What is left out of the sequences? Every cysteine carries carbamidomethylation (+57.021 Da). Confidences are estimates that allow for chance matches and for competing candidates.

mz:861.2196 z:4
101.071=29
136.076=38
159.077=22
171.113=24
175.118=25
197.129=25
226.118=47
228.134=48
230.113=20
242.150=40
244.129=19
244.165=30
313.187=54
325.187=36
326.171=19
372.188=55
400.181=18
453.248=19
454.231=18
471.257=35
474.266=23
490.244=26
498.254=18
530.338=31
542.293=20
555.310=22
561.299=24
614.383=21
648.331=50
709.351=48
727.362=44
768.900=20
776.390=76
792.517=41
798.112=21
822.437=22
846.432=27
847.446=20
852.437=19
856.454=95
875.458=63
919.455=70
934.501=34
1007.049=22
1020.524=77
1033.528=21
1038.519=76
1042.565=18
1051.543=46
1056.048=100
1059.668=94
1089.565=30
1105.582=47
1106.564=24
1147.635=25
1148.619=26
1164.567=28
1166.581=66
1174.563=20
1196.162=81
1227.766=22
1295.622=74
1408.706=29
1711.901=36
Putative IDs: {"SAAPVETAPVQPPLAGSADAQAANPAPVAPPVRPVK": "90%"}
Modifications: none
Molecular formula: C153H249N43O47
Monoisotopic mass: 3440.8416 Da
Share of listed intensity explained: 27%
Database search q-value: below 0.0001
Stretches of unproven order: S1-A2, P4-A8, P9-Q11, P13-L14, G16-N24, P25-A26, P27-A29, P30-K36
Peaks accounted for:
* 101.07 = Imm-Q
* 159.08 = b2
* 230.11 = b3
* 325.19 = PVQ internal
* 326.17 = PVE internal
* 498.25 = PVETA internal
* 530.34 = y10(2+)
* 614.38 = y12(2+)
* 709.35 = b8-18
* 727.36 = b8
* 792.52 = y7
* 1007.05 = y21(2+)
* 1033.53 = b11-18
* 1042.57 = y22(2+)
* 1051.54 = b11
* 1059.67 = y10
* 1147.64 = y24(2+)
* 1196.16 = y25(2+)
* 1227.77 = y12
Probable co-eluting peptide: AVAALEQYVQSSGLER, 2+, precursor 860.94. Ions: b2 171.11, y1 175.12, b3 242.15, b4 313.19, y4 474.27, b6 555.31, y5 561.30, y6 648.33, y7 776.39, b8 846.43, y8 875.46, y9 1038.52, y10 1166.58, y11 1295.62, y12 1408.71

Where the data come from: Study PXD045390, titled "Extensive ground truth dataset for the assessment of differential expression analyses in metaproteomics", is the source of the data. The protease used was trypsin. Precursors were fragmented using HCD; instrument: Orbitrap Exploris 480.